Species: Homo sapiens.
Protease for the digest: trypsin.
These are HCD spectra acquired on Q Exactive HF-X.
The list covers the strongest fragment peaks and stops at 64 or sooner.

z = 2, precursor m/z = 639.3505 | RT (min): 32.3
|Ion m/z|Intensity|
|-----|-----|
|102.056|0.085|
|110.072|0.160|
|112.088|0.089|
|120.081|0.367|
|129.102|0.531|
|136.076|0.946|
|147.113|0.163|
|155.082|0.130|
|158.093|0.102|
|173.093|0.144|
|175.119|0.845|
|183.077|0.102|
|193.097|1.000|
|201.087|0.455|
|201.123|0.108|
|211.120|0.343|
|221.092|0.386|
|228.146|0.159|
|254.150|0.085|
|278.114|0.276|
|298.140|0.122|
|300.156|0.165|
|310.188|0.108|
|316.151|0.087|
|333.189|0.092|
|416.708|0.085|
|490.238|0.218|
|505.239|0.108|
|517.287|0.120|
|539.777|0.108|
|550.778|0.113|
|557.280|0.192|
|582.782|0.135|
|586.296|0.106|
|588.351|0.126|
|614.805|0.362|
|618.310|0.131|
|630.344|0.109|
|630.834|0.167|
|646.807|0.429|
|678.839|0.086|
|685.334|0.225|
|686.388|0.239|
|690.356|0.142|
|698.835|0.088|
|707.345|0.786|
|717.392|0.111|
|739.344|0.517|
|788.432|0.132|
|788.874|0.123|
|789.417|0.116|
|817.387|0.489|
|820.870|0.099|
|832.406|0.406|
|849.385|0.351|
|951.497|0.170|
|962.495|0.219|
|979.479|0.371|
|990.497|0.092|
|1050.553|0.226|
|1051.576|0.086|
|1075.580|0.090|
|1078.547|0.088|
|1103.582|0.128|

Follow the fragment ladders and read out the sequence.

The precursor sits at m/z 639.3505 with charge 2+, so the neutral mass is 1276.686 Da.

From a start of water plus a proton (19.018), the y ions read from the C-terminal end:
y1 175.119: +156.101 = R
y(n) 588.351: +413.232 = residues not identified by this step
y(n) 717.392: +129.041 = E
y(n) 788.432: +71.040 = A
y(n) 951.497: +163.065 = Y
y(n) 1050.553: +99.056 = V
MH+ minus the last y ion: 227.14 = a mass that would fit A + R, or L/I + N, or Q + V

Series: b; read from: N-terminus; start: a proton (1.007):
b2 228.146: +227.139 = a mass that would fit A + R, or L/I + N, or Q + V
b(n) 690.356: +462.210 = residues not identified by this step
b(n) 789.417: +99.061 = V
b(n) 990.497: +201.080 = a mass that would fit N + S
b(n) 1103.582: +113.085 = L/I
Gap between the last b ion and the whole peptide (MH+, less water): 156.10 = R

From these steps alone: [227.139 Da]VYAEV[201.080 Da]LR. I and L are not distinguished.

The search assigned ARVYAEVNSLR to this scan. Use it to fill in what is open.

AR accounts for the 227.139 gap (calc. 227.138).
NS accounts for the 201.080 gap (calc. 201.075).
Total: 1276.689 Da calculated, 1276.686 Da from the precursor.

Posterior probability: 99%
Peak identities: y_1+ at 175.119, y_5+ at 588.351, y_6+ at 717.392, y_7+ at 788.432, y_8+ at 951.497, y_9+ at 1050.553, b_2+ at 228.146, b_6+ at 690.356, b_7+ at 789.417, b_9+ at 990.497, b_10+ at 1103.582, y_1-NH3+ at 158.093, b_2-NH3+ at 211.120, b_3-NH3+ at 310.188, prec-H2O++ at 630.344, prec-NH3++ at 630.834, int. AEV at 300.156, immonium E at 102.056, immonium R-NH3 at 112.088, immonium Y at 136.076